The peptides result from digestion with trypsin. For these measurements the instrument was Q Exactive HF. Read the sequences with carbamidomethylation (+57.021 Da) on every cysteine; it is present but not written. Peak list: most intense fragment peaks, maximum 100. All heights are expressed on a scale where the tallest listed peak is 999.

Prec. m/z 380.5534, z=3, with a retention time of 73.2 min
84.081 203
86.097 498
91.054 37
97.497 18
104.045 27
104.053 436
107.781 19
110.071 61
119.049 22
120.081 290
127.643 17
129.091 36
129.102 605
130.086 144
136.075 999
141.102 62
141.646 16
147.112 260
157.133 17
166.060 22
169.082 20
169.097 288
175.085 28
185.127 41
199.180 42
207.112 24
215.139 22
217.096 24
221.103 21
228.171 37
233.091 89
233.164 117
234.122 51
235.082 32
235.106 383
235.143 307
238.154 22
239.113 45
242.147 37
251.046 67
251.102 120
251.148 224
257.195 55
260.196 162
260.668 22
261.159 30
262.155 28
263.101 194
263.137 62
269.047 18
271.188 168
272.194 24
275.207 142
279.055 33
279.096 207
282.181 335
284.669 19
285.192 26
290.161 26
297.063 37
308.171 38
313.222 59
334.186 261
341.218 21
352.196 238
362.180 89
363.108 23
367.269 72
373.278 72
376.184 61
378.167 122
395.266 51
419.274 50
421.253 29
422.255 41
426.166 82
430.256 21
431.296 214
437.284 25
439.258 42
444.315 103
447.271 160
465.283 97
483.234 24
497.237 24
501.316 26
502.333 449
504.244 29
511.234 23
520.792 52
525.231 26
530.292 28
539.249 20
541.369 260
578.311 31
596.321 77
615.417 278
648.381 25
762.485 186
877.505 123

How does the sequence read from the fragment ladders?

The precursor appears at m/z 380.5534 with charge 3+; its neutral mass is 1138.638 Da.

y ladder, starting at 19.018 for water plus a proton, read from the C-terminus:
y1 147.112: +128.094 = K
y2 275.207: +128.095 = K
y? 431.296: +156.089 = perhaps R, or G + V (order unknown)
y? 502.333: +71.037 = A
y? 615.417: +113.084 = L/I
y? 762.485: +147.068 = F
y? 877.505: +115.020 = D
The last y ion falls 262.14 short of MH+, which corresponds to perhaps V + Y (order unknown)

Here is the b series, read from the N-terminus and starting from a proton (1.007):
b2 263.137: +262.130 = perhaps V + Y (order unknown)
b3 378.167: +115.030 = D
b4 525.231: +147.064 = F

So far the sequence reads [262.130]DFLA[156.089]KK, with masses in place of the unread parts. L stands for leucine or isoleucine, which have the same mass.

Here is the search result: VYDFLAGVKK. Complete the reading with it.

262.130 Da is VY, whose residues add up to 262.132.
156.089 Da is GV, whose residues add up to 156.090.
Calculated mass 1138.639 Da; observed 1138.638 Da.

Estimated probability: 99%
Peak labels: 147.112 (y1+) | 275.207 (y2+) | 431.296 (y4+) | 502.333 (y5+) | 615.417 (y6+) | 762.485 (y7+) | 877.505 (y8+) | 439.258 (y8++) | 520.792 (y9++) | 263.137 (b2+) | 378.167 (b3+) | 525.231 (b4+) | 129.102 (y1-H2O+) | 130.086 (y1-NH3+) | 257.195 (y2-H2O+) | 430.256 (y8-H2O++) | 235.143 (a2+) | 497.237 (a4+) | 242.147 (internal LAG) | 285.192 (internal GVK) | 341.218 (internal LAGV) | 376.184 (internal DFL) | 426.166 (internal YDF) | 539.249 (internal YDFL) | 84.081 (immonium K-NH3) | 86.097 (immonium L/I) | 120.081 (immonium F) | 136.075 (immonium Y)
Apparently also in the isolation window: IHTLMPAIIK, charge 3, m/z 379.57; its peaks: 251.148 (b2+) | 260.196 (y2+) | 352.196 (b3+) | 373.278 (y3+) | 444.315 (y4+) | 465.283 (b4+) | 541.369 (y5+) | 596.321 (b5+)